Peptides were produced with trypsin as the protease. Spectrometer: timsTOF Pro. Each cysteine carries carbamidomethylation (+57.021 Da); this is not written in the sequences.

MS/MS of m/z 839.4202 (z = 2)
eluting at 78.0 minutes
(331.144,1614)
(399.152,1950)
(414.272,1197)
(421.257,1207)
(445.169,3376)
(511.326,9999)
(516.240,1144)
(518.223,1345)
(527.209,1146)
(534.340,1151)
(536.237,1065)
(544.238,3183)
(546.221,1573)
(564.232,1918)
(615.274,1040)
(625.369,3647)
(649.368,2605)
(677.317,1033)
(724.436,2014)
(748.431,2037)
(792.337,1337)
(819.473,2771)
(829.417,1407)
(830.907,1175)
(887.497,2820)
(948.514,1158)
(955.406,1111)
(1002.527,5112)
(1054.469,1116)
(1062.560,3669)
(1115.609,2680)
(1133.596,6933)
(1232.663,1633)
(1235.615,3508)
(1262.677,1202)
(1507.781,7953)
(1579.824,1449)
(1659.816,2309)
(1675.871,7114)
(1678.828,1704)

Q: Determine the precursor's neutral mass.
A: By the relation M = (m/z − 1.00728) × 2, M is 1676.826 Da.

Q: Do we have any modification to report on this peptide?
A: None.

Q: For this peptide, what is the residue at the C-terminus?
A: K, that is, lysine.

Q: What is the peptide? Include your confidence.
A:
* EATNFLDYVNPPIGK: 0.90

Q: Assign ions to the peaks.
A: {"414.27": "y4", "511.33": "y5", "625.37": "y6", "724.44": "y7", "887.50": "y8", "1002.53": "y9", "1115.61": "y10", "1262.68": "y11", "399.15": "b4-NH3", "546.22": "b5-NH3", "830.91": "p-NH3^2+"}

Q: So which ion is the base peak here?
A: m/z 511.326 is assigned as y5, that is, the last 5 residues (PPIGK), charge 1+.

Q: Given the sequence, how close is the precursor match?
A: The computed m/z is 839.4278; the error is therefore -9.0 ppm.